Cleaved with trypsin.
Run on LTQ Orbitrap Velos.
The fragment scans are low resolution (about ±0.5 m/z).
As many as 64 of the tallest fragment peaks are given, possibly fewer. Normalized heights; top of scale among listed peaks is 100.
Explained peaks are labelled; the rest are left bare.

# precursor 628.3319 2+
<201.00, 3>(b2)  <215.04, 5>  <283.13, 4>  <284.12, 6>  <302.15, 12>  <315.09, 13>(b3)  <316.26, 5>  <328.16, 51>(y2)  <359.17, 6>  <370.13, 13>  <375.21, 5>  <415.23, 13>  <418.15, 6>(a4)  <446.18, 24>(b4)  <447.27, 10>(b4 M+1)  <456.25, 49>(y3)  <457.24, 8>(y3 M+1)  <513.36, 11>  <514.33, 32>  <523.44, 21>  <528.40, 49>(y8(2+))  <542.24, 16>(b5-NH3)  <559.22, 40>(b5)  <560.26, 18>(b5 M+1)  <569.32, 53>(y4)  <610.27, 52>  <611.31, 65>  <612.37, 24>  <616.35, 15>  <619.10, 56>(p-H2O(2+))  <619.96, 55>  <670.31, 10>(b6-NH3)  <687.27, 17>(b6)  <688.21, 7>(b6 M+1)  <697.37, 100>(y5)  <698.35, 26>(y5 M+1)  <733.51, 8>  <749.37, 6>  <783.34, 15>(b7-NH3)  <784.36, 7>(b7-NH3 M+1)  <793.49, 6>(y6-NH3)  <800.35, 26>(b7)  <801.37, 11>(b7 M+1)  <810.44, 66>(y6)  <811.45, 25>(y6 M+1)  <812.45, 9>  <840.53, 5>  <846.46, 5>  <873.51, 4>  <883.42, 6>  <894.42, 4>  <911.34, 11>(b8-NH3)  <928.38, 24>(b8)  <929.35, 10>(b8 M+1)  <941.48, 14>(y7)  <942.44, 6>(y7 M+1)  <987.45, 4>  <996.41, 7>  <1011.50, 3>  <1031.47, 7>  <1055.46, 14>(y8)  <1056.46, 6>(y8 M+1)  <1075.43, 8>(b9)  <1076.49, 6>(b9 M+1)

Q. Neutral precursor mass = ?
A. Applying (m/z − 1.00728) × 2 yields 1254.649 Da.

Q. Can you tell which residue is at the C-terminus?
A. R = arginine.

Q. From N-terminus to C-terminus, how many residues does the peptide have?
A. Peptide length = 10 residues.

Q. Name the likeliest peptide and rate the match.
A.
* AENMIQLQFR(+6) - 99%